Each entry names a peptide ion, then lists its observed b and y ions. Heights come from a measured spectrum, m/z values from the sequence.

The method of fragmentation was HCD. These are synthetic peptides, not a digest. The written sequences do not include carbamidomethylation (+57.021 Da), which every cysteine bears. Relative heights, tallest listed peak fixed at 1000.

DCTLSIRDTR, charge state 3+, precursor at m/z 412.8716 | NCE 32
- 175.119 / 79 <y1>
- 274.151 / 14 <y4(2+)>
- 276.065 / 61 <b2>
- 276.167 / 1000 <y2>
- 330.693 / 40 <y5(2+)>
- 374.209 / 271 <y6(2+)>
- 377.113 / 4 <b3>
- 391.194 / 25 <y3>
- 430.751 / 224 <y7(2+)>
- 481.275 / 402 <y8(2+)>
- 547.295 / 4 <y4>
- 561.290 / 38 <y9(2+)>
- 747.411 / 9 <y6>
- 846.414 / 26 <b7>

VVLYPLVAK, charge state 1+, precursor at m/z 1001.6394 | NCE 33
- 147.113 / 84 <y1>
- 199.144 / 501 <b2>
- 218.150 / 219 <y2>
- 312.228 / 645 <b3>
- 317.218 / 226 <y3>
- 475.292 / 111 <b4>
- 527.355 / 1000 <y5>
- 572.344 / 96 <b5>
- 685.428 / 120 <b6>
- 690.419 / 193 <y6>
- 784.497 / 57 <b7>
- 803.503 / 105 <y7>

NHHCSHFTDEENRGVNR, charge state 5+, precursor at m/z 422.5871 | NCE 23
- 175.119 / 34 <y1>
- 195.088 / 112 <b3(2+)>
- 252.109 / 92 <b2>
- 258.435 / 20 <b6(3+)>
- 289.162 / 97 <y2>
- 301.180 / 35 <y5(2+)>
- 307.458 / 32 <b7(3+)>
- 341.140 / 168 <b8(3+)>
- 358.202 / 671 <y6(2+)>
- 379.482 / 195 <b9(3+)>
- 387.148 / 416 <b6(2+)>
- 388.230 / 11 <y3>
- 389.168 / 42 <b3>
- 397.190 / 34 <y10(3+)>
- 422.497 / 29 <b10(3+)>
- 422.723 / 791 <y7(2+)>
- 445.252 / 53 <y4>
- 446.213 / 31 <y11(3+)>
- 460.683 / 121 <b7(2+)>
- 487.244 / 455 <y8(2+)>
- 491.899 / 35 <y12(3+)>
- 511.206 / 48 <b8(2+)>
- 520.910 / 29 <y13(3+)>
- 544.758 / 1000 <y9(2+)>
- 568.720 / 307 <b9(2+)>
- 574.253 / 140 <y14(3+)>
- 595.281 / 390 <y10(2+)>
- 633.241 / 143 <b10(2+)>
- 636.231 / 38 <b5>
- 668.816 / 63 <y11(2+)>
- 773.290 / 28 <b6>

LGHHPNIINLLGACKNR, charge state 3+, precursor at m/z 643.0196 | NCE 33
- 171.113 / 12 <b2>
- 175.119 / 71 <y1>
- 289.162 / 18 <y2>
- 308.172 / 154 <b3>
- 324.666 / 15 <y5(2+)>
- 328.667 / 103 <b6(2+)>
- 353.177 / 115 <y6(2+)>
- 385.209 / 238 <b7(2+)>
- 409.719 / 100 <y7(2+)>
- 441.751 / 134 <b8(2+)>
- 445.231 / 164 <b4>
- 466.261 / 18 <y8(2+)>
- 498.772 / 533 <b9(2+)>
- 523.282 / 18 <y9(2+)>
- 555.314 / 131 <b10(2+)>
- 577.287 / 93 <y4>
- 579.824 / 16 <y10(2+)>
- 648.325 / 110 <y5>
- 656.326 / 104 <b6>
- 693.388 / 17 <y12(2+)>
- 705.346 / 1000 <y6>
- 741.914 / 208 <y13(2+)>
- 769.410 / 225 <b7>
- 810.444 / 48 <y14(2+)>
- 818.430 / 402 <y7>
- 882.494 / 75 <b8>
- 931.514 / 110 <y8>
- 996.537 / 231 <b9>
- 1045.557 / 253 <y9>
- 1109.621 / 105 <b10>
- 1158.641 / 63 <y10>

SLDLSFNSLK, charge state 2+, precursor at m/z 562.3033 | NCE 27
- 147.113 / 16 <y1>
- 201.123 / 375 <b2>
- 260.197 / 12 <y2>
- 316.150 / 360 <b3>
- 347.229 / 32 <y3>
- 404.732 / 3 <y7(2+)>
- 429.234 / 23 <b4>
- 461.272 / 45 <y4>
- 516.266 / 10 <b5>
- 518.787 / 12 <y9(2+)>
- 608.340 / 136 <y5>
- 695.372 / 447 <y6>
- 777.378 / 5 <b7>
- 808.456 / 249 <y7>
- 864.410 / 4 <b8>
- 923.483 / 1000 <y8>

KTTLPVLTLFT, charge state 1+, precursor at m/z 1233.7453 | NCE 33
- 230.150 / 100 <b2>
- 267.134 / 131 <y2>
- 331.198 / 52 <b3>
- 444.282 / 692 <b4>
- 481.266 / 39 <y4>
- 541.334 / 111 <b5>
- 640.403 / 1000 <b6>
- 753.487 / 996 <b7>
- 790.471 / 620 <y7>
- 854.535 / 736 <b8>
- 903.555 / 51 <y8>
- 967.619 / 870 <b9>
- 1114.687 / 550 <b10>

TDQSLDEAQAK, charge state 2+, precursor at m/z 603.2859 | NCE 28
- 147.113 / 164 <y1>
- 217.082 / 446 <b2>
- 218.150 / 188 <y2>
- 345.140 / 265 <b3>
- 346.208 / 124 <y3>
- 387.703 / 36 <y7(2+)>
- 417.246 / 229 <y4>
- 432.173 / 177 <b4>
- 495.249 / 339 <y9(2+)>
- 545.257 / 74 <b5>
- 546.288 / 212 <y5>
- 552.762 / 57 <y10(2+)>
- 660.284 / 40 <b6>
- 661.315 / 775 <y6>
- 774.399 / 474 <y7>
- 861.431 / 1000 <y8>
- 989.490 / 252 <y9>
- 1104.517 / 61 <y10>

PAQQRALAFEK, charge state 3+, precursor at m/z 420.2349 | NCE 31
- 147.113 / 401 <y1>
- 169.097 / 149 <b2>
- 276.155 / 78 <y2>
- 291.161 / 47 <b5(2+)>
- 297.156 / 37 <b3>
- 326.680 / 47 <b6(2+)>
- 383.222 / 106 <b7(2+)>
- 418.741 / 239 <b8(2+)>
- 494.261 / 76 <y4>
- 545.804 / 374 <y9(2+)>
- 581.315 / 1000 <b5>
- 581.322 / 1000 <y10(2+)>
- 652.353 / 37 <b6>
- 836.474 / 124 <b8>
- 983.542 / 52 <b9>

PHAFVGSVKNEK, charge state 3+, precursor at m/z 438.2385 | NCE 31
- 147.113 / 343 <y1>
- 235.119 / 1000 <b2>
- 259.650 / 39 <y4(2+)>
- 276.155 / 102 <y2>
- 306.156 / 223 <b3>
- 309.184 / 40 <y5(2+)>
- 352.701 / 106 <y6(2+)>
- 381.211 / 113 <y7(2+)>
- 390.198 / 455 <y3>
- 430.745 / 222 <y8(2+)>
- 453.224 / 436 <b4>
- 504.280 / 116 <y9(2+)>
- 518.293 / 475 <y4>
- 539.798 / 212 <y10(2+)>
- 552.293 / 115 <b5>
- 583.801 / 28 <b11(2+)>
- 608.328 / 213 <y11(2+)>
- 609.314 / 151 <b6>
- 617.362 / 152 <y5>
- 696.346 / 113 <b7>
- 704.394 / 215 <y6>
- 761.415 / 729 <y7>
- 795.415 / 32 <b8>
- 860.484 / 302 <y8>
- 1007.552 / 111 <y9>
- 1078.589 / 85 <y10>

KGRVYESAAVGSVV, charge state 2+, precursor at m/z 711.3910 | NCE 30
- 118.086 / 23 <y1>
- 217.155 / 258 <y2>
- 304.187 / 39 <y3>
- 361.208 / 78 <y4>
- 410.719 / 30 <b7(2+)>
- 446.238 / 141 <b8(2+)>
- 460.277 / 63 <y5>
- 481.756 / 562 <b9(2+)>
- 531.291 / 737 <b10(2+)>
- 559.801 / 294 <b11(2+)>
- 603.317 / 1000 <b12(2+)>
- 652.852 / 400 <b13(2+)>
- 733.399 / 73 <b6>
- 820.431 / 47 <b7>
- 891.468 / 118 <b8>
- 962.505 / 441 <b9>
- 1061.574 / 402 <b10>
- 1118.595 / 134 <b11>
- 1205.627 / 192 <b12>

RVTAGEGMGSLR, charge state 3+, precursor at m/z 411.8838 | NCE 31
- 175.119 / 135 <y1>
- 188.121 / 10 <y3(2+)>
- 214.634 / 3 <b4(2+)>
- 216.632 / 5 <y4(2+)>
- 243.145 / 13 <b5(2+)>
- 256.177 / 19 <b2>
- 282.152 / 18 <y5(2+)>
- 288.203 / 45 <y2>
- 307.666 / 19 <b6(2+)>
- 336.177 / 11 <b7(2+)>
- 357.224 / 69 <b3>
- 375.235 / 89 <y3>
- 428.262 / 164 <b4>
- 432.257 / 1000 <y4>
- 485.283 / 360 <b5>
- 563.297 / 133 <y5>
- 614.326 / 160 <b6>
- 620.318 / 248 <y6>
- 671.347 / 430 <b7>
- 749.361 / 13 <y7>
- 802.388 / 6 <b8>
- 806.383 / 6 <y8>
- 859.409 / 4 <b9>

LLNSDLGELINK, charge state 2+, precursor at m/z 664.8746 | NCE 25
- 147.113 / 57 <y1>
- 227.175 / 609 <b2>
- 261.156 / 291 <y2>
- 341.218 / 175 <b3>
- 374.240 / 128 <y3>
- 393.740 / 3 <y7(2+)>
- 428.250 / 53 <b4>
- 451.253 / 2 <y8(2+)>
- 487.324 / 135 <y4>
- 494.769 / 8 <y9(2+)>
- 543.277 / 215 <b5>
- 551.791 / 148 <y10(2+)>
- 608.333 / 113 <y11(2+)>
- 616.366 / 60 <y5>
- 656.361 / 298 <b6>
- 673.388 / 469 <y6>
- 713.383 / 12 <b7>
- 786.472 / 254 <y7>
- 842.425 / 64 <b8>
- 901.499 / 227 <y8>
- 955.509 / 55 <b9>
- 988.531 / 333 <y9>
- 1068.594 / 37 <b10>
- 1102.574 / 1000 <y10>
- 1182.636 / 11 <b11>
- 1215.658 / 57 <y11>

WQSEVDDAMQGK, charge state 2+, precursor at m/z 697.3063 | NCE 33
- 147.113 / 154 <y1>
- 204.134 / 276 <y2>
- 315.145 / 310 <b2>
- 332.193 / 344 <y3>
- 402.177 / 62 <b3>
- 463.233 / 270 <y4>
- 531.220 / 31 <b4>
- 534.270 / 293 <y5>
- 630.288 / 16 <b5>
- 649.297 / 214 <y6>
- 764.324 / 412 <y7>
- 863.393 / 258 <y8>
- 992.435 / 162 <y9>
- 1079.467 / 1000 <y10>
- 1190.478 / 334 <b10>
- 1207.526 / 67 <y11>

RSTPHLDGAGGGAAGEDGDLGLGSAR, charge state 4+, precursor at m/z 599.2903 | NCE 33
- 175.119 / 179 <y1>
- 246.156 / 41 <y2>
- 290.154 / 41 <b5(2+)>
- 333.188 / 78 <y3>
- 345.188 / 89 <b3>
- 390.210 / 541 <y4>
- 404.209 / 76 <b7(2+)>
- 432.720 / 42 <b8(2+)>
- 468.238 / 97 <b9(2+)>
- 496.749 / 112 <b10(2+)>
- 503.294 / 226 <y5>
- 525.260 / 141 <b11(2+)>
- 553.771 / 1000 <b12(2+)>
- 560.315 / 964 <y6>
- 579.300 / 123 <b5>
- 589.289 / 956 <b13(2+)>
- 624.808 / 450 <b14(2+)>
- 653.318 / 219 <b15(2+)>
- 673.399 / 236 <y7>
- 692.384 / 97 <b6>
- 717.840 / 118 <b16(2+)>
- 775.353 / 98 <b17(2+)>
- 788.426 / 75 <y8>
- 807.411 / 101 <b7>
- 845.448 / 201 <y9>
- 861.377 / 304 <b19(2+)>
- 935.469 / 66 <b9>
- 946.430 / 73 <b21(2+)>
- 960.474 / 193 <y10>
- 1146.539 / 56 <y12>